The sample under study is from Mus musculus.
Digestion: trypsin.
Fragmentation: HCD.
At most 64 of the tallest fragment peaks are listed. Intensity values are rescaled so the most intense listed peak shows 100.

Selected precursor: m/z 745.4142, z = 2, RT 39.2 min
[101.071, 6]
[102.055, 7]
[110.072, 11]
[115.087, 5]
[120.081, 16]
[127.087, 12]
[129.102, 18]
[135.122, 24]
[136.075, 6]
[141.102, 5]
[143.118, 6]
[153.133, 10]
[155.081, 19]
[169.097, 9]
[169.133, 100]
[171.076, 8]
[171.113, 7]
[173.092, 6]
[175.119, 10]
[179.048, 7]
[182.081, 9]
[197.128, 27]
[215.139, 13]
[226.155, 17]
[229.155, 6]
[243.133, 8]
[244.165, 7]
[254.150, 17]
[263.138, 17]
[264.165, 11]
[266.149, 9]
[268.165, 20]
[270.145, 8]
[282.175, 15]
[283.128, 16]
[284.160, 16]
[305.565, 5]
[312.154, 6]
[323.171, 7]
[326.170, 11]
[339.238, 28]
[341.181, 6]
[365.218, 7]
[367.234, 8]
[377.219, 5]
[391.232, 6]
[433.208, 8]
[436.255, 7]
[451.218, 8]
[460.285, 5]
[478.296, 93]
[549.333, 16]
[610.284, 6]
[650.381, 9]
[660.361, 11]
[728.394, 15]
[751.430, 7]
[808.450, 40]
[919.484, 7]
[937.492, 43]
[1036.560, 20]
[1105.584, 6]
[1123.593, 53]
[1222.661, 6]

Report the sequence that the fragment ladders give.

For the precursor at m/z 745.4142 in charge state 2+, the neutral mass is 1488.814 Da.

y ladder, starting at 19.018 for water plus a proton, read from the C-terminus:
y1 153.133: +134.115 = K(+6.02)
y2 282.175: +129.042 = E
y4 478.296: +196.121 = a gap (could be P + V, in either order)
y5 549.333: +71.037 = A
y6 650.381: +101.048 = T
y7 751.430: +101.049 = T
y8 808.450: +57.020 = G
y9 937.492: +129.042 = E
y10 1036.560: +99.068 = V
y11 1123.593: +87.033 = S
y12 1222.661: +99.068 = V
From the final y ion to the whole peptide (MH+): 267.16 = a gap (residues unknown)

b series from the N-terminal end, starting value H+ (1.007):
b2 171.113: +170.106 = a gap (could be A + V, or G + L/I, in either order)
b3 268.165: +97.052 = P
b4 367.234: +99.069 = V

These singly charged ions give only part of the sequence: <170.106>PVSVEGTTA<196.121>EK(+6.02).

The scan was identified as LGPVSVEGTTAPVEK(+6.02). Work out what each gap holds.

170.106 = LG (calculated 170.106)
196.121 = PV (calculated 196.121)
Its calculated mass is 1488.813 Da, and the precursor gives 1488.814.

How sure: 99%
Fragment assignments: 102.055 (Imm-E); 127.087 (internal GP-CO); 135.122 (y1-H2O); 141.102 (internal AP-CO); 143.118 (a2); 153.133 (y1); 155.081 (internal GP); 169.097 (internal AP); 169.133 (internal PV-CO); 171.113 (b2); 173.092 (internal TA); 197.128 (internal PV); 254.150 (internal GPV); 264.165 (y2-H2O); 266.149 (internal PVS-H2O); 268.165 (b3); 270.145 (internal TAP); 282.175 (y2); 284.160 (internal PVS); 326.170 (internal PVE); 339.238 (a4); 341.181 (internal GPVS); 367.234 (b4); 436.255 (b5-H2O); 460.285 (y4-H2O); 478.296 (y4); 549.333 (y5); 650.381 (y6); 660.361 (y13^2); 751.430 (y7); 808.450 (y8); 919.484 (y9-H2O); 937.492 (y9); 1036.560 (y10); 1105.584 (y11-H2O); 1123.593 (y11); 1222.661 (y12)